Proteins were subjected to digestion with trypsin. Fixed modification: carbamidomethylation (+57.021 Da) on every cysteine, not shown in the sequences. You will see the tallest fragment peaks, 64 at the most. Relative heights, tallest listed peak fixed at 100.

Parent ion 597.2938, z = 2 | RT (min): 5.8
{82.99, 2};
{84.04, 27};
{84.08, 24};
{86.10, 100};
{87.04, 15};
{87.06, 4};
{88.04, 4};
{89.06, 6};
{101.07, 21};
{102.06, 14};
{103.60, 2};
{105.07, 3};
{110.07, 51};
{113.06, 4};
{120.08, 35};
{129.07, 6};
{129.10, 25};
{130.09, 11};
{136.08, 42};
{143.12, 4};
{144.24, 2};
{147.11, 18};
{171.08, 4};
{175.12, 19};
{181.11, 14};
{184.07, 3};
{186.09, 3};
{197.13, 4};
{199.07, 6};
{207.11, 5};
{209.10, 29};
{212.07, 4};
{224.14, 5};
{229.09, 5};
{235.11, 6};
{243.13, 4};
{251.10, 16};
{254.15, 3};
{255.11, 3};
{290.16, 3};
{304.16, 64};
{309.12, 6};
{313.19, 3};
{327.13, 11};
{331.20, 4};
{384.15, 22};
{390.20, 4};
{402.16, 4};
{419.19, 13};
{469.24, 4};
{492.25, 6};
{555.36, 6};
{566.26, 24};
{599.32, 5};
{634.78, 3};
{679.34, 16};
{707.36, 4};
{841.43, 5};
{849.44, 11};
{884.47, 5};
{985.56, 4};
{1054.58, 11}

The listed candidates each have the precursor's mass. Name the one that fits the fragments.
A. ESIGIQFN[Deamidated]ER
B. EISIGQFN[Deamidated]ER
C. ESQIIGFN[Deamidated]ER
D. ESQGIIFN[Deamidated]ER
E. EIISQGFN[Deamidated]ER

D, namely ESQGIIFN[Deamidated]ER. Matched b and y ions per candidate: 4 for A, 5 for B, 5 for C, 7 for D and 5 for E.

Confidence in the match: confident
Assignments: 84.04 -> immonium E-H2O; 86.10 -> immonium L/I; 101.07 -> immonium Q; 102.06 -> a1; 120.08 -> immonium F; 175.12 -> y1; 186.09 -> QG internal; 199.07 -> b2-H2O; 304.16 -> y2; 327.13 -> b3-H2O; 384.15 -> b4-H2O; 402.16 -> b4; 419.19 -> y3; 566.26 -> y4; 679.34 -> y5; 849.44 -> y7